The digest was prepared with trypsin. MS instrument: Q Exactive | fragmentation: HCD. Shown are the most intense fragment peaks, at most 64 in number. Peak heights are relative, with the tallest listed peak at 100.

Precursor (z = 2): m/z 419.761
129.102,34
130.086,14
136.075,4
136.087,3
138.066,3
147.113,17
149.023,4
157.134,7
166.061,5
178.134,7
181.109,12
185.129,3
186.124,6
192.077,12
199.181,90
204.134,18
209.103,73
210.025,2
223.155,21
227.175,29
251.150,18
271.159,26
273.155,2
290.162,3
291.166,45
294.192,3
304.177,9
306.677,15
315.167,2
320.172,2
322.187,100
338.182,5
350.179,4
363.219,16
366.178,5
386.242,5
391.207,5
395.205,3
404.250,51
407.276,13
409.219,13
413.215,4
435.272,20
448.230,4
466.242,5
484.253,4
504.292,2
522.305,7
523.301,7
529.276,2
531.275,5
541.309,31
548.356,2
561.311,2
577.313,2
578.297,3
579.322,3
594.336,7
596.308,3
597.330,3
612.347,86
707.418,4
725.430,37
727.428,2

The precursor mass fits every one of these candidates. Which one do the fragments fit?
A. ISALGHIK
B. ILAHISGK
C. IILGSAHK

B = ILAHISGK.

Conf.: very strong
Fragment ions:
* 129.102 = y1-H2O
* 130.086 = y1-NH3
* 147.113 = y1
* 157.134 = int(LA-CO)
* 181.109 = int(AH-CO)
* 185.129 = int(LA)
* 186.124 = y2-H2O
* 199.181 = a2
* 204.134 = y2
* 209.103 = int(AH)
* 223.155 = int(HI-CO)
* 227.175 = b2
* 251.150 = int(HI)
* 271.159 = y5^2
* 273.155 = y3-H2O
* 291.166 = y3
* 306.677 = y6^2
* 320.172 = int(HIS-H2O)
* 322.187 = int(LAH)
* 338.182 = int(HIS)
* 363.219 = y7^2
* 386.242 = y4-H2O
* 395.205 = int(HISG)
* 404.250 = y4
* 407.276 = a4
* 409.219 = int(AHIS)
* 435.272 = b4
* 523.301 = y5-H2O
* 541.309 = y5
* 548.356 = b5
* 594.336 = y6-H2O
* 612.347 = y6
* 707.418 = y7-H2O
* 725.430 = y7